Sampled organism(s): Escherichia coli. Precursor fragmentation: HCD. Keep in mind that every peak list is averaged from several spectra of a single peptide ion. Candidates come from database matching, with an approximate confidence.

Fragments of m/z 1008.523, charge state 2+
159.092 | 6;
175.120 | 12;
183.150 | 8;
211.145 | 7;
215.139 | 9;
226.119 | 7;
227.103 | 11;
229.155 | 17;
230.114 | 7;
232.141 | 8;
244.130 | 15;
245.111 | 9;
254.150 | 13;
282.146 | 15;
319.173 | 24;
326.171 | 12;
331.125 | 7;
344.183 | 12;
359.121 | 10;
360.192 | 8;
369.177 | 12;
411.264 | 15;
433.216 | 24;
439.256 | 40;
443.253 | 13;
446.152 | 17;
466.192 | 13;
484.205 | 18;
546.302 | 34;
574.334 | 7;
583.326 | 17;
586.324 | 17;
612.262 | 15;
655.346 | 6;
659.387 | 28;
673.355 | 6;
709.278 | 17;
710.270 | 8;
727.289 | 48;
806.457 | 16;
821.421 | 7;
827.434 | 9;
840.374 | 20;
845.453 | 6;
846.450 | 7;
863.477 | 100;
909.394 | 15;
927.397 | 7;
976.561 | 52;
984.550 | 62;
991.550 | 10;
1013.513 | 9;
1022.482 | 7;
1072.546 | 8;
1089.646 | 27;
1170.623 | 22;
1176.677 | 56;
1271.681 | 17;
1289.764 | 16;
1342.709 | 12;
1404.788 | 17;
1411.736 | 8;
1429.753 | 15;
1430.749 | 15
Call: E(pyro)GISDQDLSLLGFILNSGR, 99%
Modified residues: cyclisation to pyroglutamate on E1
Chemical formula: C88H142N24O30
Cleavages seen: 16 of 18
Protein: GTPase Der (der, P0A6P5)
Position in protein: 296-314
Residues whose order the peaks leave open: E1-I3
Fragment ions:
159.092 | 6 [none];
175.120 | 12 [y1];
183.150 | 8 [none];
211.145 | 7 [none];
215.139 | 9 [none];
226.119 | 7 [none];
227.103 | 11 [none];
229.155 | 17 [none];
230.114 | 7 [none];
232.141 | 8 [y2];
244.130 | 15 [none];
245.111 | 9 [none];
254.150 | 13 [a3];
282.146 | 15 [b3];
319.173 | 24 [y3];
326.171 | 12 [none];
331.125 | 7 [internal SDQ];
344.183 | 12 [none];
359.121 | 10 [internal DQD];
360.192 | 8 [none];
369.177 | 12 [b4];
411.264 | 15 [none];
433.216 | 24 [y4];
439.256 | 40 [none];
443.253 | 13 [none];
446.152 | 17 [internal SDQD];
466.192 | 13 [b5-H2O];
484.205 | 18 [b5];
546.302 | 34 [y5];
574.334 | 7 [none];
583.326 | 17 [none];
586.324 | 17 [none];
612.262 | 15 [b6];
655.346 | 6 [none];
659.387 | 28 [y6];
673.355 | 6 [none];
709.278 | 17 [b7-H2O];
710.270 | 8 [b7-NH3];
727.289 | 48 [b7];
806.457 | 16 [y7];
821.421 | 7 [none];
827.434 | 9 [none];
840.374 | 20 [b8];
845.453 | 6 [none];
846.450 | 7 [y8-NH3];
863.477 | 100 [y8];
909.394 | 15 [b9-H2O];
927.397 | 7 [none];
976.561 | 52 [y9];
984.550 | 62 [none];
991.550 | 10 [none];
1013.513 | 9 [none];
1022.482 | 7 [b10-H2O];
1072.546 | 8 [none];
1089.646 | 27 [y10];
1170.623 | 22 [none];
1176.677 | 56 [y11];
1271.681 | 17 [none];
1289.764 | 16 [y12];
1342.709 | 12 [none];
1404.788 | 17 [y13];
1411.736 | 8 [none];
1429.753 | 15 [none];
1430.749 | 15 [none]